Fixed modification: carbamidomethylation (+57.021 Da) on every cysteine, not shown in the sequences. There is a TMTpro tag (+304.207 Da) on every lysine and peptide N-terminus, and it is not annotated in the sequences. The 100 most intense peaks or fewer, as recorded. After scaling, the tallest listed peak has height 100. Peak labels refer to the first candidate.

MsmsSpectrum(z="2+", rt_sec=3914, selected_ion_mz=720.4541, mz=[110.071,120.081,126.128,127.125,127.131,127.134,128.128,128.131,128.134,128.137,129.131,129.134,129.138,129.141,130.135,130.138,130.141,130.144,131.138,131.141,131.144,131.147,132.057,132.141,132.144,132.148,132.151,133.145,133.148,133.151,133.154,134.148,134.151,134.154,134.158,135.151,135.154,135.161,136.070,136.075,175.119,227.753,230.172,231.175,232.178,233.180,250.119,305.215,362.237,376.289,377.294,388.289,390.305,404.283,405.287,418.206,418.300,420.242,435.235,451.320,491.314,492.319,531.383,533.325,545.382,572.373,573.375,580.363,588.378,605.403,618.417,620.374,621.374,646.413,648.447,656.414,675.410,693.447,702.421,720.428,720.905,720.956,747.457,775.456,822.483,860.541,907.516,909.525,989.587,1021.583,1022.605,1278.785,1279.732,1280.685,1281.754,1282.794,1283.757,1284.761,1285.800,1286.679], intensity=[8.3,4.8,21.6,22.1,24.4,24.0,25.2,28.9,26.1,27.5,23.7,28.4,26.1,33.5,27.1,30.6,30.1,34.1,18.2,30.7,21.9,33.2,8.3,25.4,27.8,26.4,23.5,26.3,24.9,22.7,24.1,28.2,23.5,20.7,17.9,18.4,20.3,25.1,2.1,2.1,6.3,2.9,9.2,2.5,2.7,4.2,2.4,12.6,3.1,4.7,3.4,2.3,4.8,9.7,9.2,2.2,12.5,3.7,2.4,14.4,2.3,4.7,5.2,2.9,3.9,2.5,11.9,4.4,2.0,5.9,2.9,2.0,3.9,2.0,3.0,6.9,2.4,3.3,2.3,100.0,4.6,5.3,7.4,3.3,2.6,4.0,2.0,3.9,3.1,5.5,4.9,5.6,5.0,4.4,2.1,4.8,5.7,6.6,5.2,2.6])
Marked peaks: 451.320 is y1, 580.363 is y2, 693.447 is y3, 822.483 is y4, 909.525 is y5, 1022.605 is y6, 418.300 is b1, 531.383 is b2, 618.417 is b3, 747.457 is b4, 860.541 is b5, 989.587 is b6, 390.305 is a1, 305.215 is intact tag, 126.128 is reporter, 127.125 is reporter, 127.131 is reporter, 127.134 is reporter, 128.128 is reporter, 128.131 is reporter, 128.134 is reporter, 128.137 is reporter, 129.131 is reporter, 129.134 is reporter, 129.138 is reporter, 129.141 is reporter, 130.135 is reporter, 130.138 is reporter, 130.141 is reporter, 130.144 is reporter, 131.138 is reporter, 131.141 is reporter, 131.144 is reporter, 131.147 is reporter, 132.141 is reporter, 132.144 is reporter, 132.148 is reporter, 132.151 is reporter, 133.145 is reporter, 133.148 is reporter, 133.151 is reporter, 133.154 is reporter, 134.148 is reporter, 134.151 is reporter, 134.154 is reporter, 134.158 is reporter, 135.151 is reporter, 135.154 is reporter, 135.161 is reporter
Proposed sequence: LLSEIEK [more likely than not, 80%] / ILSEIEK [less likely, 20%]
Precursor neutral mass: 1438.894 Da

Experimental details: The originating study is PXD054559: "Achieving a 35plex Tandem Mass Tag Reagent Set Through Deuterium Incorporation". Sample origin: Homo sapiens. Recorded for this sample: material: cells. Digestion protease: trypsin. The experiment used HCD for fragmentation.